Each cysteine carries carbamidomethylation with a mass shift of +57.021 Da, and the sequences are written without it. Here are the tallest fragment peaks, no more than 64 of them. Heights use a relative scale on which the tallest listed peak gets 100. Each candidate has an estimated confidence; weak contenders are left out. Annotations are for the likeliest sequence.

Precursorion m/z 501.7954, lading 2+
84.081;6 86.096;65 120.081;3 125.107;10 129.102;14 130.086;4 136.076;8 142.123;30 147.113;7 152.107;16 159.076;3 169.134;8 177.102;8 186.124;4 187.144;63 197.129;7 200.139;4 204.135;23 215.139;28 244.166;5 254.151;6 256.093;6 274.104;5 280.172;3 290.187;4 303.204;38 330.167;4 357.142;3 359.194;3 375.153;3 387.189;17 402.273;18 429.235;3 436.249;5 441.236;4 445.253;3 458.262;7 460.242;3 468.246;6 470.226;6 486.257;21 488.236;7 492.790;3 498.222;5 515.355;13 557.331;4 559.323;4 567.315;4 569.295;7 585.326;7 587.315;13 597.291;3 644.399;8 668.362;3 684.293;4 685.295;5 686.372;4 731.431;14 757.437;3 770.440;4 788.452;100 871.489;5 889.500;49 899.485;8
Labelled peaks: y1 at 147.113, y2 at 204.135, y3 at 303.204, y4 at 402.273, y5 at 515.355, y6 at 644.399, y7 at 731.431, y8 at 788.452, y9 at 889.500, y9^2 at 445.253, b2 at 215.139, b4 at 359.194, b5 at 488.236, y1-H2O at 129.102, y1-NH3 at 130.086, y2-H2O at 186.124, y8-H2O at 770.440, y9-H2O at 871.489, y9-H2O^2 at 436.249, b2-H2O at 197.129, b3-H2O at 254.151, b5-H2O at 470.226, a2 at 187.144, a3 at 244.166, a5 at 460.242, prec-H2O^2 at 492.790, int(TG) at 159.076, int(GSE-H2O) at 256.093, int(GSE) at 274.104, int(SEL) at 330.167, int(TGSE) at 375.153, int(GSEL) at 387.189, int(SELV) at 429.235, K-NH3 immonium at 84.081, L/I immonium at 86.096
Hits:
1) LTGSELVVGK	near certain
Mods: none
Calculated monoisotopic mass: 1001.5757 Da
Precursor mass error: +0.5 ppm
Matched intensity: 73%
Cleavages seen: 9 of 9
Observed mass: 1001.576 Da
Order taken from the database: none

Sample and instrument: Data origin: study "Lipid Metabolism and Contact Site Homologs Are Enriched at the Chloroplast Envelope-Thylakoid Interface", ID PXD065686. The sample was sourced from Lathyrus oleraceus. The study asks how lipids move from the chloroplast envelope to the thylakoid membrane, testing for direct membrane contacts. Pea chloroplast membranes were split into inner envelope and thylakoid fractions and then separated on continuous sucrose gradients. Serial gradient fractions were profiled by proteomics to find proteins enriched in an intermediate-density membrane population. Recorded for this sample: material: chloroplast membrane fraction; extract: sucrose gradient membrane fraction, in-gel tryptic digest. The proteins had been digested by trypsin. Tandem mass spectra were obtained on Orbitrap Eclipse.